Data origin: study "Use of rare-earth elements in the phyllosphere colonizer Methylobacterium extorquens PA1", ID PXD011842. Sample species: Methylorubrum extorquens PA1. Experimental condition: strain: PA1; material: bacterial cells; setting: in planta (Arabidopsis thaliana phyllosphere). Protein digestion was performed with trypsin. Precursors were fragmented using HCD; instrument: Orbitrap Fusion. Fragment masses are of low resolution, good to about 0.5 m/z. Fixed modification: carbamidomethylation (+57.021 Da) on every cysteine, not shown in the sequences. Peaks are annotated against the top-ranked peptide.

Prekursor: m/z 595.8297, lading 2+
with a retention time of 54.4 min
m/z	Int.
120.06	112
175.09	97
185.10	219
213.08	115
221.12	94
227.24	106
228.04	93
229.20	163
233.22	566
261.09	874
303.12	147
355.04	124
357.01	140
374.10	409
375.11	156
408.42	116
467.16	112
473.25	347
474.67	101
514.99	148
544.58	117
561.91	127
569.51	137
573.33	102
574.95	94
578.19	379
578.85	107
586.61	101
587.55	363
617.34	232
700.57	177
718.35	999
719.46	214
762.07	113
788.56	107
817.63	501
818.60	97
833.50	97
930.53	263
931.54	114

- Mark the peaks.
  Imm-F at 120.06, y1 at 175.09, a2 at 233.22, b2 at 261.09, b3 at 374.10, y5 or b4 at 473.25, y7 at 617.34, y8 at 718.35, y8 isotope at 719.46, y9 at 817.63, y9 isotope at 818.60, y10 at 930.53, y10 isotope at 931.54

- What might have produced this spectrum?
  LFLVTGSPGGSR
Certainty: high
Lower-ranked matches: nothing close

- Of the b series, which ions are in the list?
  b2 and b3.

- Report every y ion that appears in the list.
  y1, y7, y8, y9 and y10.